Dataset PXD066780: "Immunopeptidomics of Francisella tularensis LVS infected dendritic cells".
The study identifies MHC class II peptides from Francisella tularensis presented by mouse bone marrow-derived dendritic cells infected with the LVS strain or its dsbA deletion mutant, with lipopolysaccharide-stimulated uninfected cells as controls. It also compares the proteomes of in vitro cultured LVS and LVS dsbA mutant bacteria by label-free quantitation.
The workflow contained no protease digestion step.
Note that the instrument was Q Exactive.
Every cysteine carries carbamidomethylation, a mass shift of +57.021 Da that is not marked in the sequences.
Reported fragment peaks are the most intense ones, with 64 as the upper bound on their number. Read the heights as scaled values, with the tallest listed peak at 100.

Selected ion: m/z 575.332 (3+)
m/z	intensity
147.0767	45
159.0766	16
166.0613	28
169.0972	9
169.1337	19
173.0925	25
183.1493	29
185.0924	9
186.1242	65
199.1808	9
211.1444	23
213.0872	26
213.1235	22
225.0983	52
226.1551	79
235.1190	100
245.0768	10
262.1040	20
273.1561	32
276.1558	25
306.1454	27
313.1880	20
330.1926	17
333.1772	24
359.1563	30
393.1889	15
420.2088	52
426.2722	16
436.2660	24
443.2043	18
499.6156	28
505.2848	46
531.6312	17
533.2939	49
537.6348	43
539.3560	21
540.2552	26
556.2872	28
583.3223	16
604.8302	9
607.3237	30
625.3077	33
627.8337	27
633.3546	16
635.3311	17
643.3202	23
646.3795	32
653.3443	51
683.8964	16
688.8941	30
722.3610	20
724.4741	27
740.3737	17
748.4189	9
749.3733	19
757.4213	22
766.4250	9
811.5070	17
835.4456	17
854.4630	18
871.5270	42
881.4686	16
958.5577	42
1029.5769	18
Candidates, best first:
1. IPHSAFISPKIISGKE, probability 0.99
Chemical formula: C80H130N20O22 | Calculated mass: 1722.9669 Da | Backbone bonds with an ion: 11 of 15 | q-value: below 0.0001 | Protein match: Homeodomain-interacting protein kinase 3 (Hipk3, Q9ERH7) | Neutral mass: 1722.974 Da
Labelled peaks:
147.0767	45	?
159.0766	16	?
166.0613	28	?
169.0972	9	?
169.1337	19	?
173.0925	25	?
183.1493	29	a2
185.0924	9	?
186.1242	65	?
199.1808	9	?
211.1444	23	b2
213.0872	26	?
213.1235	22	?
225.0983	52	?
226.1551	79	?
235.1190	100	?
245.0768	10	?
262.1040	20	?
273.1561	32	SGK internal
276.1558	25	y2
306.1454	27	SAF internal
313.1880	20	SPK internal
330.1926	17	b3-H2O
333.1772	24	y3
359.1563	30	?
393.1889	15	PHSA internal
420.2088	52	y4
426.2722	16	ISPK internal
436.2660	24	y8^2
443.2043	18	HSAF internal
499.6156	28	?
505.2848	46	y14^3
531.6312	17	?
533.2939	49	y5
537.6348	43	y15^3
539.3560	21	PKIIS internal
540.2552	26	PHSAF internal
556.2872	28	?
583.3223	16	?
604.8302	9	?
607.3237	30	?
625.3077	33	?
627.8337	27	?
633.3546	16	?
635.3311	17	b6-H2O
643.3202	23	?
646.3795	32	y6
653.3443	51	b6
683.8964	16	?
688.8941	30	y13^2
722.3610	20	?
724.4741	27	?
740.3737	17	?
748.4189	9	b7-H2O
749.3733	19	?
757.4213	22	y14^2
766.4250	9	b7
811.5070	17	?
835.4456	17	b8-H2O
854.4630	18	?
871.5270	42	y8
881.4686	16	?
958.5577	42	y9
1029.5769	18	?